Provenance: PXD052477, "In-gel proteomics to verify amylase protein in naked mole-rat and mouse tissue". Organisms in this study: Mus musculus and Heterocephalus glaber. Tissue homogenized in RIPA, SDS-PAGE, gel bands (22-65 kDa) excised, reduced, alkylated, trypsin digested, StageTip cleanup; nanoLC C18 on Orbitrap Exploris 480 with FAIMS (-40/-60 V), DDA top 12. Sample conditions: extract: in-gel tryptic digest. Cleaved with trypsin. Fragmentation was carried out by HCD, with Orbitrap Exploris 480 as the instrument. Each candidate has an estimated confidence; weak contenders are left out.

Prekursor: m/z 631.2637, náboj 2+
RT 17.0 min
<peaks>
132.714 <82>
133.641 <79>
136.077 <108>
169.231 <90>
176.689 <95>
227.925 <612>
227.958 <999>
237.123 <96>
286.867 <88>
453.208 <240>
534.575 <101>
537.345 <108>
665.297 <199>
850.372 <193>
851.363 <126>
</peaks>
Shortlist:
#1 YTM(+15.99)GGAPDYDR (confidence 0.90)
Modified residues: oxidation on M3 | Chemical formula: C53H76N14O20S | Calculated mass: 1260.5081 Da | Error: +3.8 ppm | Bonds covered: 3 of 10 | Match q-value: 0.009 | Protein match: Glutathione S-transferase (LOC101705794, G5BQX2) | Position in protein: 33-43 | Protein's organism: Heterocephalus glaber | Neutral mass: 1260.513 Da
Peaks accounted for: y3+ = 453.208, y5+ = 665.297, y8+ = 850.372, imm Y = 136.077, a2+ = 237.123